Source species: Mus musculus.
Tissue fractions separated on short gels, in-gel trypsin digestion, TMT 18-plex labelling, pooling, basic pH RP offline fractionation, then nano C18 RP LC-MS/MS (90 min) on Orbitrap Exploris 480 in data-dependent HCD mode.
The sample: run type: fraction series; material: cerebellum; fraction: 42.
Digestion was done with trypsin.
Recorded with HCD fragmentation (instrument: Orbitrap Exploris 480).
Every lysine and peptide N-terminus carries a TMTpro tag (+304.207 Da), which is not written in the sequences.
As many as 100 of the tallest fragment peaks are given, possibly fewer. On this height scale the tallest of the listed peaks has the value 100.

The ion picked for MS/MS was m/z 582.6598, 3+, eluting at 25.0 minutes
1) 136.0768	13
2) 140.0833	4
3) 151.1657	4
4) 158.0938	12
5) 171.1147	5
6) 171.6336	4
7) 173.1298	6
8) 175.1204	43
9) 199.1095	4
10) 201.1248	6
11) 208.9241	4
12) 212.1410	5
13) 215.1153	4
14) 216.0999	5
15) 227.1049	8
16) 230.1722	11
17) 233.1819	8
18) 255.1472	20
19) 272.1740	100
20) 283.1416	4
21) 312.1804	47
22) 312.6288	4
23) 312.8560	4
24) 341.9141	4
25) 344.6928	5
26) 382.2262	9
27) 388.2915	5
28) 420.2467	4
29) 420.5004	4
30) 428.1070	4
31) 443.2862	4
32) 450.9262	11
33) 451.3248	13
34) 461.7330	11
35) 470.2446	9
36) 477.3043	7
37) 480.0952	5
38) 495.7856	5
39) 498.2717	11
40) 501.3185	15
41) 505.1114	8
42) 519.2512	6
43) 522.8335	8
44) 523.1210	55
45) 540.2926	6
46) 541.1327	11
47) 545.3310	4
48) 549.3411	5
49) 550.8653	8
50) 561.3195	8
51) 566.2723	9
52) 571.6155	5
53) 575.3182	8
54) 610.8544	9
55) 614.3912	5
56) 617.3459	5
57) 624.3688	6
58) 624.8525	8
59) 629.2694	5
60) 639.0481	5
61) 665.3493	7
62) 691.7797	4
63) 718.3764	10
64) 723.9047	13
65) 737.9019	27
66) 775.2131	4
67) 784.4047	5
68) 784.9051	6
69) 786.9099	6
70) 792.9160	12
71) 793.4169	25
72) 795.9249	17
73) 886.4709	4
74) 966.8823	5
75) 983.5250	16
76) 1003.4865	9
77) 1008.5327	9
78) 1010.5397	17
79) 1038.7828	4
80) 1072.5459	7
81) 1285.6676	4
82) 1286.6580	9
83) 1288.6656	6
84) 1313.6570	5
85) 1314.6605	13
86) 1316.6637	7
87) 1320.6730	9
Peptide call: TNSRPTSTVPEPR [0.98]
PTMs: only the fixed ones
Formula: C67[13C]7H125N21[15N]2O25
Mass error: +10.5 ppm
Explained intensity: 29%
Taxon: Mus musculus
Precursor neutral mass: 1744.958 Da
Order not fixed by the main ion series: T1-R4, T6-T8, P10-E11
Fragment matches: 175.1204 [y1]; 272.1740 [y2]; 498.2717 [y4]; 886.4709 [y8]; 983.5250 [y9]; 382.2262 [b4++]; 575.3182 [b8++]; 624.8525 [b9++]; 737.9019 [b11++]; 158.0938 [y1-NH3]; 255.1472 [y2-NH3]